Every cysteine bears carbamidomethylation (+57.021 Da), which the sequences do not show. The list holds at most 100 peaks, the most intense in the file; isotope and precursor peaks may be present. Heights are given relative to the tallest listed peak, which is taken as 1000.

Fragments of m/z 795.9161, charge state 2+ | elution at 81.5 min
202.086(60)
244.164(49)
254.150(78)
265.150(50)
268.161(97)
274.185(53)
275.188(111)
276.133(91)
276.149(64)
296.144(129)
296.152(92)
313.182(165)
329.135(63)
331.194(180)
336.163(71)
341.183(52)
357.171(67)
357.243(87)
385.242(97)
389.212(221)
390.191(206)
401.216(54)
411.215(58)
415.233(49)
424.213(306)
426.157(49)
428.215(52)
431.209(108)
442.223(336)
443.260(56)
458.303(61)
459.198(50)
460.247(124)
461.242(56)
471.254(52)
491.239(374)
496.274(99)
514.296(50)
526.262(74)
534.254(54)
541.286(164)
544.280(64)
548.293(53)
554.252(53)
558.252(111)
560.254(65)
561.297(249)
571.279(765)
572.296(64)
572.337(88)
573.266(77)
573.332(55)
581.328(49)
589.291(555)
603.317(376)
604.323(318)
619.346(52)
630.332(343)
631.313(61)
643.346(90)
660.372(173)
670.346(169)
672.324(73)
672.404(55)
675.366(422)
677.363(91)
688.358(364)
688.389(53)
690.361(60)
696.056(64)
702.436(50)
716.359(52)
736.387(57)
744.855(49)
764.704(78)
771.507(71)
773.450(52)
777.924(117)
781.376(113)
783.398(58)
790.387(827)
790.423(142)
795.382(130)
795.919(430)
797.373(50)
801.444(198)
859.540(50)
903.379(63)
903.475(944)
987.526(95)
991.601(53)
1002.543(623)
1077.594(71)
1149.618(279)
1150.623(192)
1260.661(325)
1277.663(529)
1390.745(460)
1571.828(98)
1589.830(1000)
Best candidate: EAIQFVLDALTNEK
Probability: 99%
Modified residues: none; Matched intensity: 58%; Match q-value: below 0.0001; Measured neutral mass: 1589.818 Da; Order not fixed by the main ion series: E1-A2, E13-K14
Labelled peaks:
276.13 internal-QF
276.15 y2
296.15 b3-18
313.18 internal-AIQ
389.21 internal-IQF
390.19 y3
424.21 b4-18
442.22 b4
491.24 y4
561.30 a5
571.28 b5-18
589.29 b5
630.33 y11-18^2
670.35 b6-18
675.37 y6
688.36 b6
773.45 a7
790.39 y7
795.92 parent^2
801.44 b7
903.48 y8
987.53 b9
1002.54 y9
1149.62 y10
1150.62 y10 M+1
1260.66 y11-17
1277.66 y11
1390.75 y12

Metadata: Digest: trypsin.